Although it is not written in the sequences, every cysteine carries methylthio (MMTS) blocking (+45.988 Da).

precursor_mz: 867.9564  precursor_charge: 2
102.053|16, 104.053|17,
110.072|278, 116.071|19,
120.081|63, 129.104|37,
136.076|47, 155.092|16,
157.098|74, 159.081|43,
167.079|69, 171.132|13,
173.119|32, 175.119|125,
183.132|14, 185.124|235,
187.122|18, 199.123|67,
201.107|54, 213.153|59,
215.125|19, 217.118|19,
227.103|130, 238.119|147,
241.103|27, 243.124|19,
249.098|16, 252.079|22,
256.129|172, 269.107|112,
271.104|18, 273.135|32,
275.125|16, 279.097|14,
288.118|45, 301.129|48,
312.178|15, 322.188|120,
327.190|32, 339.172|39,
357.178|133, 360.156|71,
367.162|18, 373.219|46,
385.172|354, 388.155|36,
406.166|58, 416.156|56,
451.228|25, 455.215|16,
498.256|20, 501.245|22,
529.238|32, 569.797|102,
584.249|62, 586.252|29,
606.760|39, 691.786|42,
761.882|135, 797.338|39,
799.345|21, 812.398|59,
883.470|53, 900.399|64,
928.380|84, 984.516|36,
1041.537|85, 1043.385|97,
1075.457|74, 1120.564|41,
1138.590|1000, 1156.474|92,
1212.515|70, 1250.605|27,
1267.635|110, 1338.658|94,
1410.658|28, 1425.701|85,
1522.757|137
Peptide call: LVPSAEPGTAFTLEFR
Conf.: 99%
Lower-ranked matches: nothing close
Formula: C80H123N19O24
Calculated monoisotopic mass: 1733.8988 Da
Precursor error: -0.3 ppm
Backbone bonds with an ion: 11 of 15
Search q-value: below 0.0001
Neutral mass: 1733.898 Da
Order not shown by the fragments: L1-V2, A10-L13
Annotation: 120.081 imm F, 175.119 y1, 238.119 int(PSA-18), 256.129 int(PSA), 288.118 int(SAE), 322.188 y2, 385.172 int(PSAE), 451.228 y3, 569.797 y10^2+, 761.882 y14^2+, 883.470 y7, 984.516 y8, 1041.537 y9, 1138.590 y10, 1250.605 y11-17, 1267.635 y11, 1338.658 y12, 1425.701 y13, 1522.757 y14

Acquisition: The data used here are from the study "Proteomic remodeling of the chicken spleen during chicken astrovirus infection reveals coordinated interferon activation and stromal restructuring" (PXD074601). The sample was obtained from Gallus gallus. Experimental condition: strain: specific-pathogen-free White Leghorn; material: spleen; time: 4 days post-infection. Digestion was done with trypsin. The measurements were made on Q Exactive.